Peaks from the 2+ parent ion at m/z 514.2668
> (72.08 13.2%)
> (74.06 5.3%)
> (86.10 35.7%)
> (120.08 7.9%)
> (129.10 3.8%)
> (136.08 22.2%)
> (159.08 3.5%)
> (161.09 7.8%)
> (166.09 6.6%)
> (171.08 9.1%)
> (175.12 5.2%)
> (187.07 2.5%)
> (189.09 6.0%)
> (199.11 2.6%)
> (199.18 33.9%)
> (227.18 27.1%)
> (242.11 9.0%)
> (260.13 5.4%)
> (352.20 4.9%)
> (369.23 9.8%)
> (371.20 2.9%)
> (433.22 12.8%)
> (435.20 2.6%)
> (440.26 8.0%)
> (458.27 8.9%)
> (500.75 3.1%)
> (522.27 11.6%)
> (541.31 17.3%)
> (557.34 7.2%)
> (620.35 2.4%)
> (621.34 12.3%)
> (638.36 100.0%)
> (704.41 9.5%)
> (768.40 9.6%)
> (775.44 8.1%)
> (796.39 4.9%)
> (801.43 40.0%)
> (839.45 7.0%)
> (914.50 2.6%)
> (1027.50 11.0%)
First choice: TSAFVSIM(ox)R
Reliability: 99%
Calculated mass: 1026.5168 Da
Matched intensity: 36%
Backbone bonds with an ion: 5 of 8
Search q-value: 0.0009
Order not fixed by the main ion series: T1-S2, S6-M8
Identified fragments: [(86.10, "imm. L/I"), (72.08, "imm. V"), (621.34, "y5"), (522.27, "y4"), (768.40, "y6"), (704.41, "y6-CH4SO"), (171.08, "b2-H2O"), (242.11, "b3-H2O"), (458.27, "y4-CH4SO"), (775.44, "y7-CH4SO"), (120.08, "imm. F"), (161.09, "a2"), (557.34, "y5-CH4SO"), (839.45, "y7"), (189.09, "b2"), (260.13, "b3"), (74.06, "a1"), (175.12, "y1")]

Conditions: The sample analysed here came from Homo sapiens. The sample: extract: MHC class I immunoprecipitated peptides. Digestion: none; peptides measured without protease treatment. Source instrument: orbitrap.